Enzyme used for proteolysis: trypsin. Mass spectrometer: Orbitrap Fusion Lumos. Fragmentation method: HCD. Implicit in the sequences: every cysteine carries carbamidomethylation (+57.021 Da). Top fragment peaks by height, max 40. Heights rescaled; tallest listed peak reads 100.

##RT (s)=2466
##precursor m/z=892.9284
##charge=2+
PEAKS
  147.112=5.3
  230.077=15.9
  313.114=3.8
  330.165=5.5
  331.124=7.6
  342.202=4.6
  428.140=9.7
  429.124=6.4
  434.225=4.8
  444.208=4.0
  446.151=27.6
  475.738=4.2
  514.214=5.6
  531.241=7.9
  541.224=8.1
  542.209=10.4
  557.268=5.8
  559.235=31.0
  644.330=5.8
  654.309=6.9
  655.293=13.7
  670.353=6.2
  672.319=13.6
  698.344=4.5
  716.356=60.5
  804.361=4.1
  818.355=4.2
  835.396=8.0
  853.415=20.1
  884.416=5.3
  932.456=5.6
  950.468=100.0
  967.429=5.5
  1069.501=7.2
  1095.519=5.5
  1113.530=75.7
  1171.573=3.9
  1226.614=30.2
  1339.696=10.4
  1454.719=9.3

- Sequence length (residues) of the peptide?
  The peptide is 16 residues long.

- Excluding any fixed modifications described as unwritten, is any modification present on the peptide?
  No modifications to list.

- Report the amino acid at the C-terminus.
  Lysine, symbol K.

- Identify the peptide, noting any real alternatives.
  DNTDLIYPHPNASAEK (0.99)

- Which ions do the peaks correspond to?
  y9 at 950.468 | y10 at 1113.530 | y7 at 716.356 | b5 at 559.235 | y11 at 1226.614 | b4 at 446.151 | y8 at 853.415 | b2 at 230.077 | b6-NH3 at 655.293 | b6 at 672.319 | y12 at 1339.696 | b5-NH3 at 542.209 | b4-H2O at 428.140 | y13 at 1454.719 | b5-H2O at 541.224 | a5 at 531.241 | b3 at 331.124 | b9 at 1069.501 | b6-H2O at 654.309 | b4-NH3 at 429.124 | y12^2 at 670.353 | y10^2 at 557.268 | y9-H2O at 932.456 | y10-H2O at 1095.519 | y3-NH3 at 330.165 | y1 at 147.112 | precursor-NH3^2 at 884.416 | y4 at 434.225 | internal DLI at 342.202 | y7-H2O at 698.344 | b7-NH3 at 818.355 | y9^2 at 475.738 | internal NTDL at 444.208 | b3-H2O at 313.114

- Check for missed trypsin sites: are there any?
  No.